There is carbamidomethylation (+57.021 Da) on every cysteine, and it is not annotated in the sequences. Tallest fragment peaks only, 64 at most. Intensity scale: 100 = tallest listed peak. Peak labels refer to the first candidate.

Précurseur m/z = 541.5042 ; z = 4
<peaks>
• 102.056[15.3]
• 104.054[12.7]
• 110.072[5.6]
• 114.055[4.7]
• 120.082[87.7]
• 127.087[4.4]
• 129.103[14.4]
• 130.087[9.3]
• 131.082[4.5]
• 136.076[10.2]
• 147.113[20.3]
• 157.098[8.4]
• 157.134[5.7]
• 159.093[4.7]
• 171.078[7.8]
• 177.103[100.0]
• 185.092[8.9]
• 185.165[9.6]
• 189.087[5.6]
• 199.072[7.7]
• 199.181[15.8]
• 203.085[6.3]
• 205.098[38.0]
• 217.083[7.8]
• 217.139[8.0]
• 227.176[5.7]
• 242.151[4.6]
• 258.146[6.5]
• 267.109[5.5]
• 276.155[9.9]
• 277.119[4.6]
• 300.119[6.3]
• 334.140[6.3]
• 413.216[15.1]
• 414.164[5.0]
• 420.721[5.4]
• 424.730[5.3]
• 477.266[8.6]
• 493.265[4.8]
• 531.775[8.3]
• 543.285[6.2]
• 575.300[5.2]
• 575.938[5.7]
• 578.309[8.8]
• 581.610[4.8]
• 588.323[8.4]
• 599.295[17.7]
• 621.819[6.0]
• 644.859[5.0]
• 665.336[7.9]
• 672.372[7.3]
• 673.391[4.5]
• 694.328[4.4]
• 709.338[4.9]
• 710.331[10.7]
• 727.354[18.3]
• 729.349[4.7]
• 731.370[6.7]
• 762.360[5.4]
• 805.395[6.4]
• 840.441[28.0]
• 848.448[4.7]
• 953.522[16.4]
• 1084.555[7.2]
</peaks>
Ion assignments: E immonium at 102.056 | M immonium at 104.054 | H immonium at 110.072 | F immonium at 120.082 | y1-H2O at 129.103 | y1-NH3 at 130.087 | y1 at 147.113 | SP-CO internal at 157.098 | W immonium at 159.093 | a2 at 177.103 | SP internal at 185.092 | ES-CO internal at 189.087 | ES-H2O internal at 199.072 | LL-CO internal at 199.181 | AM internal at 203.085 | b2 at 205.098 | ES internal at 217.083 | LL internal at 227.176 | LQ internal at 242.151 | y2-H2O at 258.146 | HE internal at 267.109 | y2 at 276.155 | FE internal at 277.119 | PSD internal at 300.119 | b3 at 334.140 | y3 at 413.216 | PSDN internal at 414.164 | y6(2+) at 420.721 | y7(2+) at 477.266 | y9(2+) at 578.309 | y15(3+) at 581.610 | y4 at 599.295 | y10(2+) at 621.819 | y11(2+) at 665.336 | y5-H2O at 709.338 | y5-NH3 at 710.331 | y5 at 727.354 | y6 at 840.441 | y7 at 953.522 | y8 at 1084.555
Plausible peptides:
1) GFESPSDNSSAMLLQWHEK, probability 99%
Modifications: none; Theoretical neutral mass: 2161.9739 Da; Error: +6.4 ppm; Species: Homo sapiens; Precursor neutral mass: 2161.988 Da; Order not shown by the fragments: G1-F2, P5-N8

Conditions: The sample was sourced from Homo sapiens. The sample: material: colorectal tissue, microdissected cells (FFPE); clinical group: adenoma. Proteolytic enzyme: trypsin. These are HCD spectra.